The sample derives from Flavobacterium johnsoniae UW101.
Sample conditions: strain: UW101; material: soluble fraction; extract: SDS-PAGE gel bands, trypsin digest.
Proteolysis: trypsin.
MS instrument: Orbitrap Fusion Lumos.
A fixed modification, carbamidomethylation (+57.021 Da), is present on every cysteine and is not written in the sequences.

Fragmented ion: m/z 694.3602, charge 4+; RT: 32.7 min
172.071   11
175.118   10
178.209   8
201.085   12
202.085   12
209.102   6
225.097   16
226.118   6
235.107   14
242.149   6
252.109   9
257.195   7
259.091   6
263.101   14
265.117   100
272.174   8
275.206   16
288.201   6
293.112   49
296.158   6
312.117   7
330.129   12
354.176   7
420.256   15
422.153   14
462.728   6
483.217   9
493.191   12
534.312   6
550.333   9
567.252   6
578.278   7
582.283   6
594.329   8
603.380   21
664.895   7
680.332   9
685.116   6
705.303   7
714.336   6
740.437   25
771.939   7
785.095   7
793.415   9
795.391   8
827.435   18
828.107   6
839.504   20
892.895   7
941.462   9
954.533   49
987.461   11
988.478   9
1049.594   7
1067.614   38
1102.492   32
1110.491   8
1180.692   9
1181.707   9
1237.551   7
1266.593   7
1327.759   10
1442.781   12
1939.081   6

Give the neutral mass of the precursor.
Mass (neutral) 2773.412 Da, computed as (m/z − 1.00728) × 4.

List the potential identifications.
YEEALQDKQQVDFLLDVHNTIKK, 99%

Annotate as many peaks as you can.
275.206 is y2+; 603.380 is y5+; 740.437 is y6+; 839.504 is y7+; 420.256 is y7++; 954.533 is y8+; 1067.614 is y9+; 534.312 is y9++; 1180.692 is y10+; 1327.759 is y11+; 1442.781 is y12+; 785.095 is y20+++; 828.107 is y21+++; 293.112 is b2+; 422.153 is b3+; 493.191 is b4+; 257.195 is y2-H2O+; 1049.594 is y9-H2O+; 265.117 is a2+; 201.085 is int EA; 235.107 is int DF-CO; 242.149 is int LQ; 252.109 is int HN; 259.091 is int EE; 263.101 is int DF; 312.117 is int EEA-H2O; 330.129 is int EEA